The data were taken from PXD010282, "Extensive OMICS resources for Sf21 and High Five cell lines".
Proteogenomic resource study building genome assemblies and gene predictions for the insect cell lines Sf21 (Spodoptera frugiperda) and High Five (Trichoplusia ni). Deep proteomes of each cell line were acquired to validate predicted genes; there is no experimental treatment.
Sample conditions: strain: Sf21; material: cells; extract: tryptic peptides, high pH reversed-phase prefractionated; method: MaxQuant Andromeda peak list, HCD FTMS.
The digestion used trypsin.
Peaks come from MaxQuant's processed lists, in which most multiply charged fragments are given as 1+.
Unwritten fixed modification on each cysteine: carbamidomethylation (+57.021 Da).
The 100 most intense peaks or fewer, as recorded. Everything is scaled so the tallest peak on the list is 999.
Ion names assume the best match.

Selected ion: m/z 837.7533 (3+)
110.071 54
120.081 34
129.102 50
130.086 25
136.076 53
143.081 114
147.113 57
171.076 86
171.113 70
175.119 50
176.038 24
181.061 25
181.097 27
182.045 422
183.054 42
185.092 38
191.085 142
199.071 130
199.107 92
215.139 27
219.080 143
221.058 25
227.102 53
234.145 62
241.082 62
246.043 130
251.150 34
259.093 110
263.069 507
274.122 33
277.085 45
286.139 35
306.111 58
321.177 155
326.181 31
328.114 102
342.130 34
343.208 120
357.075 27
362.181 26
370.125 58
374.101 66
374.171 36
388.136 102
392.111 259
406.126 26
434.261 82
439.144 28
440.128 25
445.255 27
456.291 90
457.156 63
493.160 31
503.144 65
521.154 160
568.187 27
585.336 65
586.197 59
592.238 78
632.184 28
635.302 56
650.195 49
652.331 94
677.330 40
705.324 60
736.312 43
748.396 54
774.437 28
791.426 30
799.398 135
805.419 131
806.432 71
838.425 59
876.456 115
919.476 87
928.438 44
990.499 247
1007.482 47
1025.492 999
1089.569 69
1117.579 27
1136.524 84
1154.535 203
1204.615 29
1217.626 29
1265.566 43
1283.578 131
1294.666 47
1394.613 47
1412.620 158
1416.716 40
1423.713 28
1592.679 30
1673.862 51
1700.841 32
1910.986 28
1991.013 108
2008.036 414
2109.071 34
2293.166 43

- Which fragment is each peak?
  m/z 175.119: y1 +R
m/z 343.208: y3 +PA
m/z 456.291: y4 +I
m/z 585.336: y5 +E
m/z 748.396: y6 +Y
m/z 805.419: y7 +G
m/z 876.456: y8 +A
m/z 990.499: y9 +N
m/z 1089.569: y10 +V
m/z 1217.626: y11 +Q
m/z 1416.716: y13 +AQ
m/z 1700.841: y15 +HF
m/z 1910.986: y17 +PL
m/z 2008.036: y18 +P
m/z 2109.071: y19 +T
m/z 2293.166: y21 +SP
m/z 219.080: b2 +SM
m/z 306.111: b3 +S
m/z 326.181: y3-NH3
m/z 1991.013: y18-NH3
m/z 191.085: a2
m/z 286.139: SPT internal
m/z 445.255: PPLH internal
m/z 110.071: immonium H
m/z 120.081: immonium F
m/z 136.076: immonium Y

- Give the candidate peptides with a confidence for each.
  1) SMSPTPPLHFAQQVNAGYEIPAR (confidence 99%)